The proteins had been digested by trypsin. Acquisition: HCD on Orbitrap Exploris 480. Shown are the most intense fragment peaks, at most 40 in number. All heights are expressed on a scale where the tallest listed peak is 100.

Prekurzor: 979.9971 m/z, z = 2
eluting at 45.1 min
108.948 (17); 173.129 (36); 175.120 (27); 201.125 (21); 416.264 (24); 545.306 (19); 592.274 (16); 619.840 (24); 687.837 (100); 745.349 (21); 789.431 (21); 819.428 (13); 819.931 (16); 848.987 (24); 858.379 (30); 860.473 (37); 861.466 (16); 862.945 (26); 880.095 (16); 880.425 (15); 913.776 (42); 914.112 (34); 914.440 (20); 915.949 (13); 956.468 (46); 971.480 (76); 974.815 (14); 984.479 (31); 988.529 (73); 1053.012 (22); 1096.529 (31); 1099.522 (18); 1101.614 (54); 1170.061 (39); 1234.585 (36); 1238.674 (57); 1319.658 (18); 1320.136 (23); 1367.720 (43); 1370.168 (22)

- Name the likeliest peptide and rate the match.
  SFSGNVEHLQAMIEAAVR
Confidence: 99%

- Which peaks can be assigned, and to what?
  971.480 parent-NH3 2+, 988.529 y(9), 1238.674 y(11), 1101.614 y(10), 1367.720 y(12), 860.473 y(8), 858.379 b(8), 175.120 y(1), 862.945 y(16) 2+, 416.264 y(4), 619.840 y(11) 2+, 789.431 y(7), 545.306 y(5), 1099.522 b(10), 592.274 b(6), 819.931 y(15) 2+ 13C, 819.428 y(15) 2+

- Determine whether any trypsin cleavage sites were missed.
  No.

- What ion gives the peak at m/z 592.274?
  That peak, m/z 592.274, is b(6): the first 6 residues (SFSGNV), charge 1+.

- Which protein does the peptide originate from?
  Pyruvate ferredoxin oxidoreductase, beta subunit (porB, Q72BR4, Nitratidesulfovibrio vulgaris), residues 169 to 186.

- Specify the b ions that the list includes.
  b6, b8 and b10.